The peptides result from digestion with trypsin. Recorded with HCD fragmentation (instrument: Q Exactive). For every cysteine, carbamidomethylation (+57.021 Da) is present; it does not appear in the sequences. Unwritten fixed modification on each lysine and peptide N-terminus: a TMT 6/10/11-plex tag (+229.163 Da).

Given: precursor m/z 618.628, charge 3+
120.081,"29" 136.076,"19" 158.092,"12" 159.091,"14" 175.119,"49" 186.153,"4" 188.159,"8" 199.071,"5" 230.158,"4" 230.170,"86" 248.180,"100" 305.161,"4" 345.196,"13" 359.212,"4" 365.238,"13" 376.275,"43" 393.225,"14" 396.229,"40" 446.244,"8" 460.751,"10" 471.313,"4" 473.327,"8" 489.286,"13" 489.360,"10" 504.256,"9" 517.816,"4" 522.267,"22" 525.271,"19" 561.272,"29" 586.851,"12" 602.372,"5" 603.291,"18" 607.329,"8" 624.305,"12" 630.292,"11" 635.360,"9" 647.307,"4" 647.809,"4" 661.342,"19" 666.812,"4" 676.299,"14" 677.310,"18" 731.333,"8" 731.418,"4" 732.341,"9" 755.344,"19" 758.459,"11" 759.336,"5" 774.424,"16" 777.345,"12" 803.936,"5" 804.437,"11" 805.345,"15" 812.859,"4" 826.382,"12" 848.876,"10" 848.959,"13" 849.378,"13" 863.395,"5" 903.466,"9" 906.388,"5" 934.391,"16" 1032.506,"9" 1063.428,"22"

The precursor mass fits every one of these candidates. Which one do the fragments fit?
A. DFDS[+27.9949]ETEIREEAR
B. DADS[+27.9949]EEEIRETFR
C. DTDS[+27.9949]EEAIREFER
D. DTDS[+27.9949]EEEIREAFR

D, sequence DTDS[+27.9949]EEEIREAFR.

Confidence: high, 90%
Fragment matches: 120.081 [imm F]; 158.092 [y1-NH3]; 175.119 [y1]; 230.170 [tag ion]; 305.161 [y2-NH3]; 345.196 [b1]; 393.225 [y3]; 396.229 [y6 2+]; 446.244 [b2]; 460.751 [y7 2+]; 504.256 [y4-H2O]; 522.267 [y4]; 525.271 [y8 2+]; 561.272 [b3]; 647.307 [y10 2+]; 647.809 [y10 2+ iso1]; 661.342 [y5-NH3]; 666.812 [b9 2+]; 676.299 [b4]; 731.333 [b10 2+]; 755.344 [y12 2+]; 774.424 [y6-NH3]; 777.345 [a5]; 805.345 [b5]; 903.466 [y7-NH3]; 906.388 [a6]; 934.391 [b6]; 1032.506 [y8-NH3]; 1063.428 [b7]